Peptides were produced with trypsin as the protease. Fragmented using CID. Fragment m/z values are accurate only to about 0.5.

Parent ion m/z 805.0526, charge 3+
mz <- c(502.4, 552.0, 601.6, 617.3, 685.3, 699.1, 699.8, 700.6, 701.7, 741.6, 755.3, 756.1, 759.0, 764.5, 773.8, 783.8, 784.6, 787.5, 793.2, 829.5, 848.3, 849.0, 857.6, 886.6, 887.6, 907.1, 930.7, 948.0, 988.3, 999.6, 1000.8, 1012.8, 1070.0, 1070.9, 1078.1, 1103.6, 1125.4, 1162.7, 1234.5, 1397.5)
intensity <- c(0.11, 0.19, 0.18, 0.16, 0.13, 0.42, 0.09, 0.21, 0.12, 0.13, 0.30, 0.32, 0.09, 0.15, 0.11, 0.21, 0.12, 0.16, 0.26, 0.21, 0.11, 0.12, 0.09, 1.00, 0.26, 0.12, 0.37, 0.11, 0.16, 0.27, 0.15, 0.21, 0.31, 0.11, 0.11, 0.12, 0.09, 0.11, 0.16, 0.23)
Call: QFYDGGAEHDMYIGEVVEIIK
Match confidence: 0.99
Other candidates: none found
Cleavages seen: 11 of 20 | From protein: Flavin reductase like domain-containing protein (SAMN02745229_00462, A0A1M5T1F5) | Residues: 137-157 | Residues whose order the peaks leave open: Q1-F2, G5-E8, H9-M11, E18-K21
Peak identities: 502.4 [y4] | 552.0 [b10-18^2+] | 601.6 [y5] | 617.3 [b11-18^2+] | 699.1 [b12-18^2+] | 700.6 [y6] | 701.7 [y6 isotope] | 764.5 [b13^2+ or y13-18^2+] | 773.8 [y13^2+] | 793.2 [b14^2+] | 829.5 [y7] | 857.6 [b15^2+] | 886.6 [y8] | 887.6 [y8 isotope] | 907.1 [b16^2+] | 930.7 [y17^2+] | 988.3 [y18^2+] | 999.6 [y9] | 1070.0 [y19^2+] | 1162.7 [y10] | 1234.5 [b11-17] | 1397.5 [b12-17]